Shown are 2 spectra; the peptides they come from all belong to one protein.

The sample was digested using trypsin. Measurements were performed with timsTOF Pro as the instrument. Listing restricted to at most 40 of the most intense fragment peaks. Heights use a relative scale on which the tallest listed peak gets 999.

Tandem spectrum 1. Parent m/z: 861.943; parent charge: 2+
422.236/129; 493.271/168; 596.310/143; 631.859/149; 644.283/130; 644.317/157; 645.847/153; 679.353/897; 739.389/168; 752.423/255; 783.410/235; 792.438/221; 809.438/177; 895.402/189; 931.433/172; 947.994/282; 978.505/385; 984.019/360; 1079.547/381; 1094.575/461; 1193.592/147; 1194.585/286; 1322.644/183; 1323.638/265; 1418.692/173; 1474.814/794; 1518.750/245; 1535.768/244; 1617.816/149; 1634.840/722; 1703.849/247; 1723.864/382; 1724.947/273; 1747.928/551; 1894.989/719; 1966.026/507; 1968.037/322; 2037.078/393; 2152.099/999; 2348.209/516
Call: VSTLENTDAIWAQFK - secure
Peak assignments:
422.236	y3
493.271	y4
679.353	y5
792.438	y6
978.505	y8
1079.547	y9
1193.592	y10
1322.644	y11
644.317	b6
931.433	b9
1418.692	y12-NH3
1518.750	y13-H2O
1323.638	y11 iso1

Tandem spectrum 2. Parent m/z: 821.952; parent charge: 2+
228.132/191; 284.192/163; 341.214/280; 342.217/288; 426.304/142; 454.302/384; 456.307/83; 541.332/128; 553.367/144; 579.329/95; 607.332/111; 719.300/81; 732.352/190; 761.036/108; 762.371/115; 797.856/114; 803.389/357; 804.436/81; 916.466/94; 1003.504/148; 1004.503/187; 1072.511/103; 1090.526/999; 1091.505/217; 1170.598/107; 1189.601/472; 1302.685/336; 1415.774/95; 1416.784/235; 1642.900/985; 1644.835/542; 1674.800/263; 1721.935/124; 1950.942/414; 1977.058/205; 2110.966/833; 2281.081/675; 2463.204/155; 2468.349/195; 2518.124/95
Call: VQIIVSSIAENDNLK - secure
Peak assignments:
732.352	y6
803.389	y7
916.466	y8
1003.504	y9
1090.526	y10
1189.601	y11
1302.685	y12
1415.774	y13
228.132	b2
341.214	b3
454.302	b4
553.367	b5
1072.511	y10-H2O
426.304	a4
1642.900	p
1004.503	y9 iso1

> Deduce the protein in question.
Vitellogenin-like (LOC109082307, A0A9Q9XNX2, Cyprinus carpio).

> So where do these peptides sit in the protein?
VSTLENTDAIWAQFK (342-356), VQIIVSSIAENDNLK (1187-1201).

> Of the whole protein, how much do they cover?
They account for 30 of the protein's 1350 residues (2%).